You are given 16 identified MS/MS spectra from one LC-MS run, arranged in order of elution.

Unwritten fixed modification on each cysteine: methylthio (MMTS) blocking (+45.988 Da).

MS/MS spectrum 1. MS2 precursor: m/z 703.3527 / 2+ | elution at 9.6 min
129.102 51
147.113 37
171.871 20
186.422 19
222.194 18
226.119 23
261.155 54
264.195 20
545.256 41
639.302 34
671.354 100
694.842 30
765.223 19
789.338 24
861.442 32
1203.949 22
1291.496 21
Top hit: KGTEEPM(+15.99)KEVNK, probability 90%
Chemical formula: C58H100N16O22S
Fragment matches: 129.102 y1-H2O; 147.113 y1; 261.155 y2; 545.256 b5; 639.302 y11²⁺; 671.354 p-CH4SO²⁺; 694.842 p-NH3²⁺; 789.338 b7; 861.442 y7

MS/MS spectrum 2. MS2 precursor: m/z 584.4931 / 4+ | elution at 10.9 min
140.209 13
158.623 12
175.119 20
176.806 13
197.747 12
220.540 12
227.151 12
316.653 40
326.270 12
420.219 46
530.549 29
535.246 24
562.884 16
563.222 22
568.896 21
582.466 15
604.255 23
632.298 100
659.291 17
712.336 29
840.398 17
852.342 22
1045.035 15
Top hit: RHTSTEQHDDHEDDPDSSAR, probability 90%
Chemical formula: C90H135N33O41
Fragment matches: 175.119 y1; 316.653 y6²⁺; 420.219 y4; 535.246 y5; 604.255 b10²⁺; 632.298 y6; 712.336 b6; 840.398 b7; 852.342 b14²⁺

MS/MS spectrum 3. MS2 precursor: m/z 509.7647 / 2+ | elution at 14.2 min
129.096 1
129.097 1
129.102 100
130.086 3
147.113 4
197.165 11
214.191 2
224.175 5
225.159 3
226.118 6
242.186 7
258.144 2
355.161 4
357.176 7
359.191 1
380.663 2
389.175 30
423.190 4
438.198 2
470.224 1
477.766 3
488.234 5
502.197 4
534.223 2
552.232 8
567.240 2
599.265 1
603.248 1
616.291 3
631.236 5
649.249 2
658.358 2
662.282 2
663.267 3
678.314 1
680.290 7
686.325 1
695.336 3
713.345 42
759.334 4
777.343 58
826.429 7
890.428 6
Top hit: KLPQEM(+15.99)EK, probability 99%
Chemical formula: C43H75N11O15S
Fragment matches: 129.102 y1-H2O; 130.086 y1-NH3; 147.113 y1; 214.191 a2; 224.175 b2-H2O; 225.159 b2-NH3; 226.118 internal PQ; 242.186 b2; 258.144 y2-H2O; 355.161 internal PQE; 357.176 y6-CH4SO²⁺; 359.191 y3-CH4SO; 380.663 y6-NH3²⁺; 389.175 y6²⁺; 423.190 y3; 477.766 p-CH4SO²⁺; 488.234 y4-CH4SO; 502.197 internal PQEM(+15.99); 534.223 y4-H2O; 552.232 y4; 616.291 y5-CH4SO; 631.236 internal PQEM(+15.99)E; 662.282 y5-H2O; 663.267 y5-NH3; 680.290 y5; 713.345 y6-CH4SO; 759.334 y6-H2O; 777.343 y6; 826.429 y7-CH4SO; 890.428 y7

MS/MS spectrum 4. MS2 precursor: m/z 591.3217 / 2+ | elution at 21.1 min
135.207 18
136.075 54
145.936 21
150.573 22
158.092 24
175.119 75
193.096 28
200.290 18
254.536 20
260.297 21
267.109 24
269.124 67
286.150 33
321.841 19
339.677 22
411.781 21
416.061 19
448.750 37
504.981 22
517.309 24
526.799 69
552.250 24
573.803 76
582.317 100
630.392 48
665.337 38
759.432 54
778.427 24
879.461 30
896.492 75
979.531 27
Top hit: ERHEILTQR, probability 99%
Chemical formula: C49H84N18O16
Fragment matches: 158.092 y1-NH3; 175.119 y1; 267.109 internal HE; 269.124 b2-NH3; 286.150 b2; 448.750 y7²⁺; 517.309 y4; 526.799 y8²⁺; 552.250 b4; 582.317 p-H2O²⁺; 630.392 y5; 665.337 b5; 759.432 y6; 879.461 b7; 896.492 y7

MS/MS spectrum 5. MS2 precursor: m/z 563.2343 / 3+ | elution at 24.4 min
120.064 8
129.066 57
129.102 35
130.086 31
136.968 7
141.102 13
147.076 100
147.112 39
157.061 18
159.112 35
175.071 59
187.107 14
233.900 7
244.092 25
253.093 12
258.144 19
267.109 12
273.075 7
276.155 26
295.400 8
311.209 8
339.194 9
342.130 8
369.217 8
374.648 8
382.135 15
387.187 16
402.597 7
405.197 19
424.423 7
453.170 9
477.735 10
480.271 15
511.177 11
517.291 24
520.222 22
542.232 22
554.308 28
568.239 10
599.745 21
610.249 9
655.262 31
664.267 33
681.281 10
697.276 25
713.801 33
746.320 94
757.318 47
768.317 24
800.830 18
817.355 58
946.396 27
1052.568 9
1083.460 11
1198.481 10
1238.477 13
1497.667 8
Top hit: SSSVEDHEAPEDEEK, probability 99%
Chemical formula: C67H102N18O33
Fragment matches: 129.102 y1-H2O; 130.086 y1-NH3; 147.076 a2; 147.112 y1; 157.061 b2-H2O; 159.112 internal SV-CO; 175.071 b2; 187.107 internal SV; 244.092 b3-H2O; 253.093 internal DH; 258.144 y2-H2O; 267.109 internal HE; 276.155 y2; 342.130 internal PED; 382.135 internal EDH; 387.187 y3-H2O; 405.197 y3; 453.170 internal DHEA; 511.177 internal EDHE; 520.222 y4; 542.232 y9²⁺; 599.745 y10²⁺; 655.262 y11-H2O²⁺; 664.267 y11²⁺; 713.801 y12²⁺; 746.320 y6; 757.318 y13²⁺; 800.830 y14²⁺; 817.355 y7; 946.396 y8; 1083.460 y9; 1198.481 y10

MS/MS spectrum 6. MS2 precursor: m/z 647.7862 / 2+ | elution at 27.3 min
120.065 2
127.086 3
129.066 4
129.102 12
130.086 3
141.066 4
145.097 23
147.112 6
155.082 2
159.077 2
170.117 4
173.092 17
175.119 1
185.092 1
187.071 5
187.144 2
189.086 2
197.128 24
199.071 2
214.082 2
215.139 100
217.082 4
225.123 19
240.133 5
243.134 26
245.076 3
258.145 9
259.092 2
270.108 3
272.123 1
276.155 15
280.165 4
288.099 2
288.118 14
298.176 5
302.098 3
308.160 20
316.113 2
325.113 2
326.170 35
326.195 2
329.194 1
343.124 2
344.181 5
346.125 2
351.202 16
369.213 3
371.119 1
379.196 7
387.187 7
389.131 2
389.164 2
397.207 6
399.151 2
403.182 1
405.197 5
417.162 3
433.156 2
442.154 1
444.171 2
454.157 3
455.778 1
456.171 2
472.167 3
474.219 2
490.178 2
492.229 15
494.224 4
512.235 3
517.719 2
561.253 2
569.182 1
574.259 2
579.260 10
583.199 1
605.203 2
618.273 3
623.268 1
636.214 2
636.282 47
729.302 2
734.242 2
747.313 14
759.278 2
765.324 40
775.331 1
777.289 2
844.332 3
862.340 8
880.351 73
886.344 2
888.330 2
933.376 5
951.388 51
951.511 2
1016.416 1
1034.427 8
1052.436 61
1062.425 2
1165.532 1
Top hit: ELTADEGSSEEK, probability 99%
Chemical formula: C51H83N13O26
Fragment matches: 129.102 y1-H2O; 130.086 y1-NH3; 145.097 internal TA-CO; 147.112 y1; 155.082 internal TA-H2O; 159.077 internal AD-CO; 173.092 internal TA; 187.071 internal AD; 189.086 internal SE-CO; 199.071 internal SE-H2O; 215.139 a2; 217.082 internal SE; 225.123 b2-H2O; 243.134 b2; 245.076 internal DE; 258.145 y2-H2O; 259.092 internal EE; 270.108 internal TAD-H2O; 276.155 y2; 288.118 internal TAD; 302.098 internal DEG; 316.113 internal ADE; 326.170 b3-H2O; 344.181 b3; 346.125 internal SEE; 387.187 y3-H2O; 389.131 internal DEGS; 397.207 b4-H2O; 405.197 y3; 417.162 internal TADE; 433.156 internal SSEE; 474.219 y4-H2O; 492.229 y4; 512.235 b5-H2O; 517.719 y10-H2O²⁺; 561.253 y5-H2O; 574.259 y11-H2O²⁺; 579.260 y5; 618.273 y6-H2O; 636.282 y6; 747.313 y7-H2O; 765.324 y7; 862.340 y8-H2O; 880.351 y8; 933.376 y9-H2O; 951.388 y9; 1034.427 y10-H2O; 1052.436 y10

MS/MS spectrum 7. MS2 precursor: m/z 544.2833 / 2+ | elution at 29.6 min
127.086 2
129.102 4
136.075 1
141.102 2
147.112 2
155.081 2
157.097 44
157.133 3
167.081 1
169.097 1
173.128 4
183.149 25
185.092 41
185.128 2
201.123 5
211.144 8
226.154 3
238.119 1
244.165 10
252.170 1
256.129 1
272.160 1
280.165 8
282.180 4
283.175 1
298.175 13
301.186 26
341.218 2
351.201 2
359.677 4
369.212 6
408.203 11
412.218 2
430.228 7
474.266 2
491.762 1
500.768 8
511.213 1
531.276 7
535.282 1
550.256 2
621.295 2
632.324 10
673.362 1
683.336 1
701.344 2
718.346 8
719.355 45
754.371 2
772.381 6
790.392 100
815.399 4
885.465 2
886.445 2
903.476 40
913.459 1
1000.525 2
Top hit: SPIASTTEGPK, probability 99%
Chemical formula: C46H78N12O18
Fragment matches: 127.086 internal GP-CO; 129.102 y1-H2O; 147.112 y1; 155.081 internal GP; 157.097 a2; 157.133 internal IA-CO; 167.081 b2-H2O; 183.149 internal PI-CO; 185.092 b2; 185.128 internal IA; 211.144 internal PI; 226.154 y2-H2O; 244.165 y2; 272.160 internal IAS; 280.165 b3-H2O; 282.180 internal PIA; 283.175 y3-H2O; 298.175 b3; 301.186 y3; 341.218 a4; 351.201 b4-H2O; 369.212 b4; 412.218 y4-H2O; 430.228 y4; 491.762 y10-H2O²⁺; 500.768 y10²⁺; 531.276 y5; 535.282 p-H2O²⁺; 632.324 y6; 701.344 y7-H2O; 719.355 y7; 772.381 y8-H2O; 790.392 y8; 885.465 y9-H2O; 886.445 y9-NH3; 903.476 y9; 1000.525 y10

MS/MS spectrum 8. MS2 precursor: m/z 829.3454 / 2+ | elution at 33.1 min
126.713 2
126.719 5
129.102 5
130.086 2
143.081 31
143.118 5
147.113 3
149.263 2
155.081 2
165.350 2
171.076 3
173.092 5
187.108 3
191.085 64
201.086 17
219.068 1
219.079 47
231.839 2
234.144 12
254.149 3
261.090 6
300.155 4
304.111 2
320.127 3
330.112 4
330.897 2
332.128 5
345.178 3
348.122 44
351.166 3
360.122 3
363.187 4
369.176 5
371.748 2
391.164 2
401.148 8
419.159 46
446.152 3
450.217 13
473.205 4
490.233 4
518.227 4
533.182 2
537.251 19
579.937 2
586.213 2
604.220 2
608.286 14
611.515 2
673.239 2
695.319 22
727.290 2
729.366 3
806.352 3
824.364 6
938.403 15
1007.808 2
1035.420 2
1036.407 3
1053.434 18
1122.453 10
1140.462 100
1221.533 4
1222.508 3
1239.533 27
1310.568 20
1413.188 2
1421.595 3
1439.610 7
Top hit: SMEAVSDNESASSESK, probability 99%
Chemical formula: C63H104N18O32S
Fragment matches: 129.102 y1-H2O; 130.086 y1-NH3; 147.113 y1; 173.092 internal EA-CO; 187.108 internal VS; 191.085 a2; 201.086 internal EA; 219.079 b2; 234.144 y2; 261.090 internal ME; 300.155 internal EAV; 304.111 internal SSE; 320.127 a3; 330.112 b3-H2O; 332.128 internal MEA; 345.178 y3-H2O; 348.122 b3; 363.187 y3; 391.164 a4; 401.148 b4-H2O; 419.159 b4; 446.152 internal SDNE; 450.217 y4; 490.233 a5; 518.227 b5; 537.251 y5; 608.286 y6; 695.319 y7; 806.352 y8-H2O; 824.364 y8; 938.403 y9; 1035.420 y10-H2O; 1036.407 y10-NH3; 1053.434 y10; 1122.453 y11-H2O; 1140.462 y11; 1222.508 y12-NH3; 1239.533 y12; 1310.568 y13; 1421.595 y14-H2O; 1439.610 y14

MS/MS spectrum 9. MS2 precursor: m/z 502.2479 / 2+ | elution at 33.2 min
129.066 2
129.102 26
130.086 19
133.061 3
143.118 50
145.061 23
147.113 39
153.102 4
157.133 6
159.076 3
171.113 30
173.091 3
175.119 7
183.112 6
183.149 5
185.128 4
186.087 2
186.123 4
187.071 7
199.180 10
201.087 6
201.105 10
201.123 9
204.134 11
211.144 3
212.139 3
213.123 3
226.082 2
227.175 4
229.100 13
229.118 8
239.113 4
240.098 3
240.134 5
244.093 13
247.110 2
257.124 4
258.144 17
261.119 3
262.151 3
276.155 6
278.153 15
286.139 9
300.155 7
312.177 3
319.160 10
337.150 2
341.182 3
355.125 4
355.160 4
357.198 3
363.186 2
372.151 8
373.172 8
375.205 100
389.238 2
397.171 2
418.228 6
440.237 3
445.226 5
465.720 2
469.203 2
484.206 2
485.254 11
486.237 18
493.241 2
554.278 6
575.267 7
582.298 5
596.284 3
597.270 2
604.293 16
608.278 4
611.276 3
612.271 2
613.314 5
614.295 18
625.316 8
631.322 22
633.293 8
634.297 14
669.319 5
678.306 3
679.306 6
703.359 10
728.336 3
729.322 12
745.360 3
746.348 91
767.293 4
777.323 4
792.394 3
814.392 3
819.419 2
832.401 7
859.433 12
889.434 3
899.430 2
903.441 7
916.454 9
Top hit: SGLDQQPMK, probability 99%
Chemical formula: C41H70N12O15S
Fragment matches: 129.102 y1-H2O; 130.086 y1-NH3; 143.118 internal GL-CO; 145.061 b2; 147.113 y1; 171.113 internal GL; 201.105 internal PM-CO; 201.123 internal LD-CO; 229.100 internal PM; 229.118 internal LD; 240.134 b3-H2O; 244.093 internal DQ; 257.124 internal QQ; 258.144 b3; 278.153 y2; 286.139 internal GLD; 355.160 b4-H2O; 372.151 internal DQQ; 373.172 b4; 375.205 y3; 469.203 internal DQQP; 484.206 b5-NH3; 485.254 y4-H2O; 486.237 y4-NH3; 493.241 p-H2O²⁺; 611.276 b6-H2O; 614.295 y5-NH3; 631.322 y5; 728.336 y6-H2O; 729.322 y6-NH3; 746.348 y6; 859.433 y7; 899.430 y8-NH3; 916.454 y8

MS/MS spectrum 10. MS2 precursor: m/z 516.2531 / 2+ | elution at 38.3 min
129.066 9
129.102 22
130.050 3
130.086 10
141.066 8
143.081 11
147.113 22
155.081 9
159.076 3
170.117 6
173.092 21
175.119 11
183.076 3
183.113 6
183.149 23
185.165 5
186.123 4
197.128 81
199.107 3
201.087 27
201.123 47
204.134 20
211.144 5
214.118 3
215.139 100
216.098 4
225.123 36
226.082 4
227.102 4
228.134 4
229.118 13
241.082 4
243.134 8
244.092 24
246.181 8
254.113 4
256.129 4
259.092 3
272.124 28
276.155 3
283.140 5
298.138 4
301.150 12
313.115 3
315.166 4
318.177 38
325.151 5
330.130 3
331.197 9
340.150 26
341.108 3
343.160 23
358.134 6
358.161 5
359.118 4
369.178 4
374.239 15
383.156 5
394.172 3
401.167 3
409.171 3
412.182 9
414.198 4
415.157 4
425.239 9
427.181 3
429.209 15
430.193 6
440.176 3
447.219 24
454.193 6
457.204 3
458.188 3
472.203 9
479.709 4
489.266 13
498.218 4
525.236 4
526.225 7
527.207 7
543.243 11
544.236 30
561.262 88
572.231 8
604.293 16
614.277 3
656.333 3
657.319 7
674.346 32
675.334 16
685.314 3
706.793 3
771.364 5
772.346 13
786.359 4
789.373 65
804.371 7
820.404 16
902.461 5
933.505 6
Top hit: ELDINENGK, probability 99%
Chemical formula: C42H70N12O18
Fragment matches: 129.102 y1-H2O; 130.086 y1-NH3; 147.113 y1; 186.123 y2-H2O; 201.123 internal LD-CO; 204.134 y2; 215.139 a2; 216.098 internal NE-CO; 225.123 b2-H2O; 226.082 internal NE-H2O; 228.134 internal IN; 229.118 internal LD; 243.134 b2; 244.092 internal NE; 301.150 y3-NH3; 318.177 y3; 340.150 b3-H2O; 343.160 internal DIN; 358.134 internal NEN; 358.161 b3; 415.157 internal NENG; 429.209 y4-H2O; 430.193 y4-NH3; 447.219 y4; 472.203 internal DINE; 544.236 y5-NH3; 561.262 y5; 656.333 y6-H2O; 657.319 y6-NH3; 674.346 y6; 771.364 y7-H2O; 772.346 y7-NH3; 789.373 y7; 902.461 y8

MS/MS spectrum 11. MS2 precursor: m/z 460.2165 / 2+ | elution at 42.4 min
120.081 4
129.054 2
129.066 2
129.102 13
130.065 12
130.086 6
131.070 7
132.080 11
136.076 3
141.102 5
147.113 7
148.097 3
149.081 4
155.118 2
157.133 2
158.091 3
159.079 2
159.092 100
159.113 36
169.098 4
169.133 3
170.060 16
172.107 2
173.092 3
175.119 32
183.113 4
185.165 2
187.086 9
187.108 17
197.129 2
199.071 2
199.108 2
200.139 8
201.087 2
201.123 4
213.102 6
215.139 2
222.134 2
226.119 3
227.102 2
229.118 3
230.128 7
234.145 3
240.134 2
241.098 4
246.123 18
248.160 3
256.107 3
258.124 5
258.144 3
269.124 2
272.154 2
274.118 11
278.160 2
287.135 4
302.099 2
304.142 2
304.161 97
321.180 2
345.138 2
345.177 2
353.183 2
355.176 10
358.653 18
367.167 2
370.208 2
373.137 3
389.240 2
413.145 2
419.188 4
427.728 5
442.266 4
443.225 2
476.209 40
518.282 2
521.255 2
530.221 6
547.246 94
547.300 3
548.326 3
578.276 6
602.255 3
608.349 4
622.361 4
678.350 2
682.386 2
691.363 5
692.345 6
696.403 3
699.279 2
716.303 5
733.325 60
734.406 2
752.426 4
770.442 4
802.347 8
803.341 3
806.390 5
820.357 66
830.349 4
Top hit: VSWAGDER, probability 99%
Chemical formula: C39H58N12O14
Fragment matches: 129.066 internal AG; 158.091 y1-NH3; 159.092 imm. W; 159.113 a2; 169.098 b2-H2O; 175.119 y1; 187.108 b2; 230.128 internal WA-CO; 246.123 internal SW-CO; 256.107 internal SW-H2O; 258.124 internal WA; 274.118 internal SW; 287.135 y2-NH3; 302.099 internal GDE; 304.161 y2; 355.176 b3-H2O; 358.653 y6-NH3²⁺; 367.167 y6²⁺; 373.137 internal AGDE; 419.188 y3; 476.209 y4; 530.221 y5-NH3; 547.246 y5; 716.303 y6-NH3; 733.325 y6; 802.347 y7-H2O; 820.357 y7

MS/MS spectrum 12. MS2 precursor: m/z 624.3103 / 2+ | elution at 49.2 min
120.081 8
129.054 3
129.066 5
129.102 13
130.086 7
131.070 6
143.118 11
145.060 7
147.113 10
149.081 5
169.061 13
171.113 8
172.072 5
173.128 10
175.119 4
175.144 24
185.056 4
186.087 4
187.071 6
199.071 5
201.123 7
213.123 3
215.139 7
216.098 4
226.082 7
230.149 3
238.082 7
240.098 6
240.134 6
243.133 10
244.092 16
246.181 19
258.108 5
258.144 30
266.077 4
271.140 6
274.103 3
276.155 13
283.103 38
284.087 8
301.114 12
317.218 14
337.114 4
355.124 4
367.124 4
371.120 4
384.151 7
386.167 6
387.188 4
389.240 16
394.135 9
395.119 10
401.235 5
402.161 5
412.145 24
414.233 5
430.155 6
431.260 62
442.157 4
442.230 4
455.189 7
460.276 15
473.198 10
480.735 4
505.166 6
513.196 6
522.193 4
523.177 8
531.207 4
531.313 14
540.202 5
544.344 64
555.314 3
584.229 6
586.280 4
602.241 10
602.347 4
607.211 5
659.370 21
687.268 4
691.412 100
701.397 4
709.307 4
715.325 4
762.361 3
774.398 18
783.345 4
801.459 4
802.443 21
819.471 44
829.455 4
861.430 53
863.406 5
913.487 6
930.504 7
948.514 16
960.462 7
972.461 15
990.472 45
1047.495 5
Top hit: SGIESDGAAAIEK, probability 99%
Chemical formula: C51H86N14O22
Fragment matches: 129.102 y1-H2O; 130.086 y1-NH3; 145.060 b2; 147.113 y1; 230.149 a3; 240.134 b3-H2O; 244.092 internal DGA; 258.144 b3; 271.140 internal GAAA; 276.155 y2; 387.188 b4; 389.240 y3; 460.276 y4; 531.313 y5; 602.347 y6; 659.370 y7; 774.398 y8; 861.430 y9; 972.461 b11; 990.472 y10

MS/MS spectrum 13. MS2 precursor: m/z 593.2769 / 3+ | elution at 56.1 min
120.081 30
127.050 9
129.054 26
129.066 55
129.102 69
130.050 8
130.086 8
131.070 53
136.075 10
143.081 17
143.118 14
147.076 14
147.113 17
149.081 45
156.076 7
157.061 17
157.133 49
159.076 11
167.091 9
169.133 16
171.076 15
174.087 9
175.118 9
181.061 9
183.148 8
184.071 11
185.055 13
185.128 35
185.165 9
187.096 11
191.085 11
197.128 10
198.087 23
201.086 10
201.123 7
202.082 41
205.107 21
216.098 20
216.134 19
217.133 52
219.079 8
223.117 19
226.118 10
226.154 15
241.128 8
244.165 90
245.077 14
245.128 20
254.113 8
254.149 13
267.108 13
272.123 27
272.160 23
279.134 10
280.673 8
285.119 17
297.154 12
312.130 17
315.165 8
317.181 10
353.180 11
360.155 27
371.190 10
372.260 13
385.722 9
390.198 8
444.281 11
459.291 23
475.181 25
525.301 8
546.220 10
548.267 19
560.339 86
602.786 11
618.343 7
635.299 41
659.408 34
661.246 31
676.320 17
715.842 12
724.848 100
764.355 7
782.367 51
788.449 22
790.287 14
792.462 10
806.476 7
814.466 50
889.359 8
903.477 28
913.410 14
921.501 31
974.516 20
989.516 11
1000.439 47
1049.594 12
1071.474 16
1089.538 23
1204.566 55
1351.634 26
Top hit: GASNPFDDADEVTSKPK, probability 99%
Chemical formula: C75H116N20O30
Fragment matches: 120.081 imm. F; 129.066 b2; 129.102 y1-H2O; 130.086 y1-NH3; 147.113 y1; 198.087 b3-H2O; 216.098 b3; 226.154 y2-H2O; 244.165 y2; 272.160 y5-NH3²⁺; 280.673 y5²⁺; 312.130 b4-H2O; 317.181 internal TSK; 360.155 internal PFD; 372.260 y3; 385.722 y7-H2O²⁺; 459.291 y4; 475.181 internal PFDD; 546.220 internal PFDDA; 560.339 y5; 602.786 y11²⁺; 659.408 y6; 661.246 internal PFDDAD; 676.320 y12²⁺; 715.842 y13-H2O²⁺; 724.848 y13²⁺; 788.449 y7; 903.477 y8; 974.516 y9; 1089.538 y10; 1204.566 y11; 1351.634 y12

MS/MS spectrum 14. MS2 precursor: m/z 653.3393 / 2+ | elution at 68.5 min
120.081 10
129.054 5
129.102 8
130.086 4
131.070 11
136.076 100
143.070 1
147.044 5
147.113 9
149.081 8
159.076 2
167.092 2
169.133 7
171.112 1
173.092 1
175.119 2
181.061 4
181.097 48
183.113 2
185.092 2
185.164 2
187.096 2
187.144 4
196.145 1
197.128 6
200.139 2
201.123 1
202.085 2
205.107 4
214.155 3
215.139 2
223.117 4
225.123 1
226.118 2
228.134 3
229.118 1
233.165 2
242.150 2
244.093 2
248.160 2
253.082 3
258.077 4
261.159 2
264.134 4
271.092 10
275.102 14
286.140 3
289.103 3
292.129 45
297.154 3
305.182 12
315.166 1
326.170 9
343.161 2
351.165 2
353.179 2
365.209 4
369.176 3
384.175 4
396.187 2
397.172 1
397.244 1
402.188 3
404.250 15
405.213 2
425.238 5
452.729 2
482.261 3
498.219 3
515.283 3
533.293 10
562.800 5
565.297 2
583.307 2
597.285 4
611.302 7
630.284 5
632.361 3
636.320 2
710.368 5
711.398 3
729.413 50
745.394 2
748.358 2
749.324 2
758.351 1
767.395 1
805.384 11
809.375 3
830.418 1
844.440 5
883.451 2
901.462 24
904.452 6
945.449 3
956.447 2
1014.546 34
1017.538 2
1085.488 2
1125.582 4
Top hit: YQLGDPVEVGTK, probability 99%
Chemical formula: C58H92N14O20
Fragment matches: 129.102 y1-H2O; 130.086 y1-NH3; 136.076 imm. Y; 147.113 y1; 159.076 internal GT; 169.133 internal PV-CO; 171.112 internal LG; 197.128 internal PV; 201.123 internal VE-CO; 214.155 internal QL-CO; 229.118 internal VE; 242.150 internal QL; 248.160 y2; 264.134 a2; 275.102 b2-NH3; 286.140 internal LGD; 292.129 b2; 305.182 y3; 326.170 internal PVE; 365.209 y7²⁺; 369.176 internal GDPV; 404.250 y4; 405.213 b3; 425.238 internal PVEV; 482.261 internal PVEVG; 515.283 y5-H2O; 533.293 y5; 562.800 y11-H2O²⁺; 583.307 internal PVEVGT; 632.361 y6; 711.398 y7-H2O; 729.413 y7; 844.440 y8; 883.451 y9-H2O; 901.462 y9; 1014.546 y10; 1125.582 y11-NH3

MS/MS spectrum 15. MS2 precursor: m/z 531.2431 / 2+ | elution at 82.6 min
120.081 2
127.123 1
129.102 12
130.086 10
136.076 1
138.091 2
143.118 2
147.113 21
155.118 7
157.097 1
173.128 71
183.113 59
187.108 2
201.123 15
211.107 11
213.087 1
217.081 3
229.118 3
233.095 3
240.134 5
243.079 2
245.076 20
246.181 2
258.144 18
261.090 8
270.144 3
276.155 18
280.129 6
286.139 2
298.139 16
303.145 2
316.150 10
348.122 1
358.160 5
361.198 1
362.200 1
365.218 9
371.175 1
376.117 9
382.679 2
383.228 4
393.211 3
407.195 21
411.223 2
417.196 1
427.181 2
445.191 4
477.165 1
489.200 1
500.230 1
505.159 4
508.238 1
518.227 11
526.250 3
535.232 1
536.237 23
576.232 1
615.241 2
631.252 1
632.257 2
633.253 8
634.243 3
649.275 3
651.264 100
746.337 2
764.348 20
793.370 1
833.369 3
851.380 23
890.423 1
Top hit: (-17.03)-QVSLDEMEK, probability 99%
Chemical formula: C44H72N10O18S
Fragment matches: 129.102 y1-H2O; 130.086 y1-NH3; 147.113 y1; 173.128 internal SL-CO; 183.113 a2; 187.108 internal VS; 201.123 internal SL; 211.107 b2; 217.081 internal DE-CO; 229.118 internal LD; 233.095 internal EM-CO; 243.079 internal EM-H2O; 245.076 internal DE; 258.144 y2-H2O; 261.090 internal EM; 270.144 a3; 276.155 y2; 280.129 b3-H2O; 298.139 b3; 316.150 internal SLD; 358.160 internal LDE; 376.117 internal DEM; 382.679 y6²⁺; 383.228 a4; 393.211 b4-H2O; 407.195 y3; 411.223 b4; 445.191 internal SLDE; 489.200 internal LDEM; 505.159 internal DEME; 508.238 b5-H2O; 518.227 y4-H2O; 526.250 b5; 536.237 y4; 633.253 y5-H2O; 634.243 y5-NH3; 651.264 y5; 746.337 y6-H2O; 764.348 y6; 833.369 y7-H2O; 851.380 y7

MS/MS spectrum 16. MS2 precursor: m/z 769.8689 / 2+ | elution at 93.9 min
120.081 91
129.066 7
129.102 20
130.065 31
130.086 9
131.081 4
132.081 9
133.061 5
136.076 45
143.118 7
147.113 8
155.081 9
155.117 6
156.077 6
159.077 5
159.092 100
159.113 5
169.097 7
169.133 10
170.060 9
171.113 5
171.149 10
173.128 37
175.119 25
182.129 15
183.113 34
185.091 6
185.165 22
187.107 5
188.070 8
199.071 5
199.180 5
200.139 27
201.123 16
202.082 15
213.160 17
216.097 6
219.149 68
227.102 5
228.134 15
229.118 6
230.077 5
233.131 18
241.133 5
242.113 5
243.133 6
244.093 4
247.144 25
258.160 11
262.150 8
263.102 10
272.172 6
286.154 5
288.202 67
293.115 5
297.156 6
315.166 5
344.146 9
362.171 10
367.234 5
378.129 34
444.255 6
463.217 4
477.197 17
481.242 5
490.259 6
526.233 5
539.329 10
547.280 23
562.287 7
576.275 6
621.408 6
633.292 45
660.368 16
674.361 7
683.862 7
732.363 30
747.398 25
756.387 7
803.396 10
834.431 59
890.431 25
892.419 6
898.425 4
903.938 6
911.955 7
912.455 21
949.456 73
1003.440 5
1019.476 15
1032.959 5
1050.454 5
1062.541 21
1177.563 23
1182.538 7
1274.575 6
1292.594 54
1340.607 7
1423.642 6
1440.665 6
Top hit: VFDDLDSSLGSDLR, probability 99%
Chemical formula: C65H103N17O26
Fragment matches: 120.081 imm. F; 175.119 y1; 219.149 a2; 247.144 b2; 288.202 y2; 344.146 internal DDL; 362.171 b3; 378.129 internal FDD; 477.197 b4; 490.259 y4; 547.280 y5; 660.368 y6; 747.398 y7; 834.431 y8; 949.456 y9; 1062.541 y10; 1177.563 y11; 1274.575 y12-H2O; 1292.594 y12

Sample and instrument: The sample under study is from Marchantia polymorpha. The digest was prepared with trypsin. MS/MS on Orbitrap Exploris 480, fragmentation by HCD.